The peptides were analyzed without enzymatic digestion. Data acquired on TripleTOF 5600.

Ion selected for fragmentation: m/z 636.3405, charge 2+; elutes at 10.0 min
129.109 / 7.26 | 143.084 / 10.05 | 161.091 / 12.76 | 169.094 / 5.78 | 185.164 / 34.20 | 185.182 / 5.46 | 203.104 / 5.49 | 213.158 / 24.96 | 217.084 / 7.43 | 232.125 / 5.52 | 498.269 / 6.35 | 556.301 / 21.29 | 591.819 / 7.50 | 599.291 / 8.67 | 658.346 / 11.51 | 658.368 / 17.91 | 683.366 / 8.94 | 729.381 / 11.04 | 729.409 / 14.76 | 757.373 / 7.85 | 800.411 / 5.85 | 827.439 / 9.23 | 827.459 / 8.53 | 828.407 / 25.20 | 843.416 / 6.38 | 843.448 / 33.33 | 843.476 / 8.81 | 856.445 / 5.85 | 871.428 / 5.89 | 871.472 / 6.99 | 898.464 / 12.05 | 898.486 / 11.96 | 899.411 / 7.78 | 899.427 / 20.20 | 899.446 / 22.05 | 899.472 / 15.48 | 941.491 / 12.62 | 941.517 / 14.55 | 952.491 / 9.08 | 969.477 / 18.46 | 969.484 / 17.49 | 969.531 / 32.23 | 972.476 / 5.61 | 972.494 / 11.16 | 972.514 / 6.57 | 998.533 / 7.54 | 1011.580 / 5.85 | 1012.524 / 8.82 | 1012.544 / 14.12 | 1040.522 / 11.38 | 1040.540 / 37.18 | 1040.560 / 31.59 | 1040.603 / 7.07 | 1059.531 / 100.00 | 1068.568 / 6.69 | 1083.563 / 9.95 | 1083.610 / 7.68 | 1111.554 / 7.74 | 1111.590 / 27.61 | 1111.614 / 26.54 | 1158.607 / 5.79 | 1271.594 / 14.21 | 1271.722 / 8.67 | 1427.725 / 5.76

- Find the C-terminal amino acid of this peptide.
  It is alanine (A).

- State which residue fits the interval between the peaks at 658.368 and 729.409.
  Measured gap 71.041 versus residue mass 71.037: a match to alanine (A).

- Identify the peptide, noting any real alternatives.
    LVSENAGRAAAAAA	very strong, 99%

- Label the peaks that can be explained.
  * 143.08 = y2-H2O
* 161.09 = y2
* 185.16 = a2
* 213.16 = b2
* 217.08 = int SE
* 232.13 = y3
* 556.30 = b12²⁺
* 591.82 = b13²⁺
* 658.37 = y8
* 729.41 = y9
* 827.44 = b8
* 843.45 = y10
* 898.46 = b9
* 941.52 = a10
* 952.49 = b10-NH3
* 969.53 = b10
* 972.49 = y11
* 1040.54 = b11
* 1059.53 = y12
* 1111.59 = b12
* 1158.61 = y13

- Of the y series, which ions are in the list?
  y2, y3, y8, y9, y10, y11, y12 and y13.

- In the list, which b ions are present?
  b2, b8, b9, b10, b11, b12 and b13.